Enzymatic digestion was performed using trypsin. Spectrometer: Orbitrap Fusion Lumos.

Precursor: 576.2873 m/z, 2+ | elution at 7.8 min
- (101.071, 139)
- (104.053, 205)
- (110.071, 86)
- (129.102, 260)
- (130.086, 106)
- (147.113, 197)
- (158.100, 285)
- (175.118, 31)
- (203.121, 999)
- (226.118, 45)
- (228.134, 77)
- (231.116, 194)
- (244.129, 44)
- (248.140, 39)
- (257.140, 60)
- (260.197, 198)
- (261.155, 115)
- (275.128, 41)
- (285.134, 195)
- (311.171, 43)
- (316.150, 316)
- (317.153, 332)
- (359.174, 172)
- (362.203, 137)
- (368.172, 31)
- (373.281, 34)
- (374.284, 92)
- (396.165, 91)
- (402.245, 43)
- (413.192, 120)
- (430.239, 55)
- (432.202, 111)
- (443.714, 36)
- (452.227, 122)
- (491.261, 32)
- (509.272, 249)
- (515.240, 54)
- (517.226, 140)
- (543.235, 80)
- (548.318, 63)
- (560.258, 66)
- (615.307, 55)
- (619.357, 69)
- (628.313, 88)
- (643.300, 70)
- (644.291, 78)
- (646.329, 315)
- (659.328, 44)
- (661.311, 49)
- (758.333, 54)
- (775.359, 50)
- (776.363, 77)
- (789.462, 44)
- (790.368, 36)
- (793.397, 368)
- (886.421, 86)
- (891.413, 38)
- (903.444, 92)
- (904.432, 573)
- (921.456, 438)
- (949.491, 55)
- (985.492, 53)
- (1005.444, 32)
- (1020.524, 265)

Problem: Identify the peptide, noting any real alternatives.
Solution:
#1 MVQFHFTNK (prob. 0.99)

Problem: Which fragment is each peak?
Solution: y1 +K 147.11, y2 +N 261.16, y3 +T 362.20, y4 +F 509.27, y5 +H 646.33, y6 +F 793.40, y7 +Q 921.46, y8 +V 1020.52, b2 +MV 231.12, b3 +Q 359.17, b5 +FH 643.30, b6 +F 790.37, b7 +T 891.41, y1-H2O 129.10, y1-NH3 130.09, y2-NH3 244.13, y4-H2O 491.26, y5-H2O 628.31, y7-H2O 903.44, y7-NH3 904.43, y7-H2O^2+ 452.23, a2 203.12, a5 615.31, int(VQ) 228.13, int(FH-CO) 257.14, int(FH) 285.13, int(QFH) 413.19, int(FHF) 432.20, int(QFHF) 560.26, imm(Q) 101.07, imm(M) 104.05, imm(H) 110.07

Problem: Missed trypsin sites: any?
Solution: There are none.

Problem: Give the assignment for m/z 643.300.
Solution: m/z 643.300 is due to b5, that is, the first 5 residues (MVQFH), charge 1+.

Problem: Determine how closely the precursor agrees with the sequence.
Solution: Taking 576.2870 as the calculated m/z, the error equals +0.6 ppm.